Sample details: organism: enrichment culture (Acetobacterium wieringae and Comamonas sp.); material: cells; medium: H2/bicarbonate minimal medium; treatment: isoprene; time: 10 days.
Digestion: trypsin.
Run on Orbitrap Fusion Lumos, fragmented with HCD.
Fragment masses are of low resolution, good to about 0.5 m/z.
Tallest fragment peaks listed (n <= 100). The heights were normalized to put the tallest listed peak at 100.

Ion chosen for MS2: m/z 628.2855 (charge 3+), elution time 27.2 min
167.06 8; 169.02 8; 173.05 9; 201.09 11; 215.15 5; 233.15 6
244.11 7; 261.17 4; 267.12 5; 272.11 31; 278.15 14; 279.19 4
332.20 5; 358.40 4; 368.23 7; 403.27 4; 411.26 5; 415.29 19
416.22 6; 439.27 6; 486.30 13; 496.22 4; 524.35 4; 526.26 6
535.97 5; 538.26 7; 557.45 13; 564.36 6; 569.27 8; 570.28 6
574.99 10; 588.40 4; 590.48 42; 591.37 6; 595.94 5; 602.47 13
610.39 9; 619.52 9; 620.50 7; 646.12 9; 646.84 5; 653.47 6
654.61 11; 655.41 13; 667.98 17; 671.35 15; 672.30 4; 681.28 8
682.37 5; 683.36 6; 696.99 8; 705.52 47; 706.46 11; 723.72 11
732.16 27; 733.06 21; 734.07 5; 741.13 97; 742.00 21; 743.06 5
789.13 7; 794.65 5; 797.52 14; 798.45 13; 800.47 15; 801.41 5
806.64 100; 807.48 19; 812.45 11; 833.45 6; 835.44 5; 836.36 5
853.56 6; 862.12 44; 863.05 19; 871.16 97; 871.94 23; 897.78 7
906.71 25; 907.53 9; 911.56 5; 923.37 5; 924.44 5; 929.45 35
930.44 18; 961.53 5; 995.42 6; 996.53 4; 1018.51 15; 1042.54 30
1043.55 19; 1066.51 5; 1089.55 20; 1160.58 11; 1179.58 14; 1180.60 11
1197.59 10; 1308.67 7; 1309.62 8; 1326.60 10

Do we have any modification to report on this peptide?
No.

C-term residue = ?
K = lysine.

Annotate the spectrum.
278.15 is y2+ +MK; 415.29 is y3+ +H; 486.30 is y4+ +A; 557.45 is y5+ +A; 671.35 is y6+ +N; 800.47 is y7+ +E; 929.45 is y8+ +E; 1042.54 is y9+ +L; 1179.58 is y10+ +H; 590.48 is y10++; 1308.67 is y11+ +E; 705.52 is y12++ +T; 741.13 is y13++ +A; 806.64 is y14++ +M; 871.16 is y15++ +E; 906.71 is y16++ +A; 272.11 is b3+ +AAE; 403.27 is b4+ +M; 1326.60 is b12+; 261.17 is y2-NH3+; 797.52 is y14-H2O++; 862.12 is y15-H2O++; 416.22 is y3+ isotope; 672.30 is y6+ isotope; 801.41 is y7+ isotope; 930.44 is y8+ isotope; 1043.55 is y9+ isotope; 1180.60 is y10+ isotope

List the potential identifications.
AAEMATEHLEENAAHMK (99%)

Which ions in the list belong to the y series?
y2, y3, y4, y5, y6, y7, y8, y9, y10, y11, y12, y13, y14, y15 and y16.

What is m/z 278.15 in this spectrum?
m/z 278.15 represents y2+, namely the last 2 residues (MK), charge 1+.